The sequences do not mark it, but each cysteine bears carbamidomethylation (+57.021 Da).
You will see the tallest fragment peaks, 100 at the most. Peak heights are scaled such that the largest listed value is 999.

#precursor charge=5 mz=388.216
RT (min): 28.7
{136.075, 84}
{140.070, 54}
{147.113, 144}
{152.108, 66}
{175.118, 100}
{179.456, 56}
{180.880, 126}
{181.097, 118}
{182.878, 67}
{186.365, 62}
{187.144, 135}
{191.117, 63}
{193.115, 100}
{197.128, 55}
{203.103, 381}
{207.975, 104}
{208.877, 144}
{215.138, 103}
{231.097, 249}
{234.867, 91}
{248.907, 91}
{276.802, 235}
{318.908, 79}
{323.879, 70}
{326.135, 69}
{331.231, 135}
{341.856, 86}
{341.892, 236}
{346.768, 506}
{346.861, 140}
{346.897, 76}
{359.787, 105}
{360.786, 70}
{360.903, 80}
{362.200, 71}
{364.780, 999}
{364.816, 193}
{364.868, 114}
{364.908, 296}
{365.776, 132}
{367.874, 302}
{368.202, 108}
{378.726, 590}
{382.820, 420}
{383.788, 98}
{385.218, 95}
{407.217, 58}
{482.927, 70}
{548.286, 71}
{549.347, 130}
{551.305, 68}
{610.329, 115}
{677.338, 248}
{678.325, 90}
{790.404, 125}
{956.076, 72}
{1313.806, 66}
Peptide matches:
1. LTEIKNHPTLIEYHTK, 0.90
Modifications: none
Theoretical neutral mass: 1936.0418 Da
Bonds covered: 7 of 15
Taxon: Rattus norvegicus
Residues whose order the peaks leave open: L1-T2, E3-H7, P8-L10, H14-T15
Labelled peaks:
| m/z | ion |
|---|---|
| 367.874 | y9^3+ |
| 677.338 | y5 |
| 147.113 | y1 |
| 187.144 | a2 |
| 790.404 | y6 |
| 368.202 | y3-NH3 |
| 215.138 | b2 |
| 193.115 | y3^2+ |
| 385.218 | y3 |
| 136.075 | Imm-Y |
| 548.286 | y4 |
| 551.305 | y9^2+ |
| 197.128 | b2-H2O |

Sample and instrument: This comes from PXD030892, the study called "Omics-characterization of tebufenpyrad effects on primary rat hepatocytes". Derived from Rattus norvegicus. Peptides were generated by digestion with trypsin. The instrument in this experiment was Q Exactive.